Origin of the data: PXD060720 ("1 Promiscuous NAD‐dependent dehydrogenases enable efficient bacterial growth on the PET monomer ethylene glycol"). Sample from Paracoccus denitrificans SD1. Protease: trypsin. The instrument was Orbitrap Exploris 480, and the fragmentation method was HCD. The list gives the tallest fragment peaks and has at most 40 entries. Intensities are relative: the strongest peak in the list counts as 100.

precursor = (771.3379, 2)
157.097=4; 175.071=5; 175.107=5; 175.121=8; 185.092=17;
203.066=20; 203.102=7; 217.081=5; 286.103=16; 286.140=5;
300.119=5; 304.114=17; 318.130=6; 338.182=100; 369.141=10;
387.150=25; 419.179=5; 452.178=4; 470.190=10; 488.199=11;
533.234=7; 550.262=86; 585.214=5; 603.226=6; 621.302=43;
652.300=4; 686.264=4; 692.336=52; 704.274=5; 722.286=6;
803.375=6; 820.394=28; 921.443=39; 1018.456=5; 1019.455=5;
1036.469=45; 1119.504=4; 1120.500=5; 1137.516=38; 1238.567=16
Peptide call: SDTTTDTQAAPDYR - 99%
Modified residues: none; Chemical formula: C62H96N18O28; Monoisotopic mass: 1540.6641 Da; Mass error: -1.9 ppm; Explained intensity: 93%; Backbone bonds with an ion: 11 of 13; Taxon: Paracoccus denitrificans; Cleavage: one end was not made by the enzyme
Fragment annotation: 175.07 a(2), 175.11 int. TT-28, 175.12 y(1), 185.09 int. TT-18, 203.07 b(2), 203.10 int. TT, 217.08 int. DT, 286.10 b(3)-18, 300.12 int. DTT-18, 304.11 b(3), 318.13 int. DTT, 338.18 y(2), 387.15 b(4)-18, 419.18 int. DTTT, 488.20 b(5)-18, 533.23 y(4)-17, 550.26 y(4), 603.23 b(6)-18, 621.30 y(5), 692.34 y(6), 704.27 b(7)-18, 722.29 b(7), 803.38 y(7)-17, 820.39 y(7), 921.44 y(8), 1018.46 y(9)-18, 1019.46 y(9)-18 13C, 1036.47 y(9), 1119.50 y(10)-18, 1120.50 y(10)-17, 1137.52 y(10), 1238.57 y(11)